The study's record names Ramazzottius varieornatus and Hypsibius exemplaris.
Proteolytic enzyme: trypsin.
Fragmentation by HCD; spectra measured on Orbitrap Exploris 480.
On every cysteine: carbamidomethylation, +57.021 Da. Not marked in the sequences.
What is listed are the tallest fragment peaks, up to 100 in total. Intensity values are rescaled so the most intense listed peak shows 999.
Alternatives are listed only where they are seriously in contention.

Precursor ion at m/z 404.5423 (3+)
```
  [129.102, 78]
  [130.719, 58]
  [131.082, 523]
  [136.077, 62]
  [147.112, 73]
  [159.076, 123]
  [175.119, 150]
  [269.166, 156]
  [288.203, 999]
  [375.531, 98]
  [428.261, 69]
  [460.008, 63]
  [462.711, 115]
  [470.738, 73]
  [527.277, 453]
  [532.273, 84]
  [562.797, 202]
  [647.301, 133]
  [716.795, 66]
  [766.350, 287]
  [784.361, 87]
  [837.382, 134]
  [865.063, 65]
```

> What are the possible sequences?
SALRHDEDLR
Conf.: 99%

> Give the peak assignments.
288.20 -> y_2 | 131.08 -> a_2 | 527.28 -> y_8(2+) | 766.35 -> y_6-18 | 562.80 -> y_9(2+) | 175.12 -> y_1 | 647.30 -> y_5 | 159.08 -> b_2 | 462.71 -> b_8(2+) | 375.53 -> y_9(3+) | 784.36 -> y_6 | 532.27 -> y_4 | 470.74 -> y_7(2+) | 428.26 -> b_4